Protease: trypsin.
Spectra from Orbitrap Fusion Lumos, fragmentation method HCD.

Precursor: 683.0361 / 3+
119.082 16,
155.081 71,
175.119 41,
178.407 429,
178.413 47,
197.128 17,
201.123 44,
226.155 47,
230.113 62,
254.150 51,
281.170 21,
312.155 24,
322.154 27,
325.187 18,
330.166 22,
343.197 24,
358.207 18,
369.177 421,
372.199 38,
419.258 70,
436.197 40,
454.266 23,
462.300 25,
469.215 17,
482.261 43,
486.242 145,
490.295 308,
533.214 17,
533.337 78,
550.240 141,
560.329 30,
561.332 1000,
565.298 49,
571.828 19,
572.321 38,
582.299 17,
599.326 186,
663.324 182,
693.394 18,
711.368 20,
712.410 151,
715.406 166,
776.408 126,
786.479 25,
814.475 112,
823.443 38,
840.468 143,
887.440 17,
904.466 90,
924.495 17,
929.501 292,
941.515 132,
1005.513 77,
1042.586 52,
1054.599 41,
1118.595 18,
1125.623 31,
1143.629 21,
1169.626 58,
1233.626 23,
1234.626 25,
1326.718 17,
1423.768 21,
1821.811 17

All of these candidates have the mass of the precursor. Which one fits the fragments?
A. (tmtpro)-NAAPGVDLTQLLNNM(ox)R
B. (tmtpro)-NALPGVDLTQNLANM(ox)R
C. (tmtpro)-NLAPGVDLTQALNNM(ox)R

(tmtpro)-NAAPGVDLTQLLNNM(ox)R, choice A.

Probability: 99%
Annotation: 155.081: PG internal, 175.119: y1, 230.113: TQ internal, 254.150: PGV internal, 312.155: DLT-H2O internal, 322.154: y2, 325.187: APGV internal, 330.166: DLT internal, 343.197: LTQ internal, 369.177: PGVD internal, 372.199: y3-CH4SO, 419.258: b1, 436.197: y3, 462.300: a2, 482.261: PGVDL internal, 486.242: y4-CH4SO, 490.295: b2, 533.214: y4-NH3, 533.337: a3, 550.240: y4, 561.332: b3, 599.326: y5-CH4SO, 663.324: y5, 712.410: y6-CH4SO, 715.406: b5, 776.408: y6, 786.479: a6, 814.475: b6, 840.468: y7-CH4SO, 887.440: y7-NH3, 904.466: y7, 929.501: b7, 941.515: y8-CH4SO, 1005.513: y8, 1042.586: b8, 1054.599: y9-CH4SO, 1118.595: y9, 1125.623: b9-H2O, 1143.629: b9, 1169.626: y10-CH4SO, 1233.626: y10, 1234.626: y10 iso1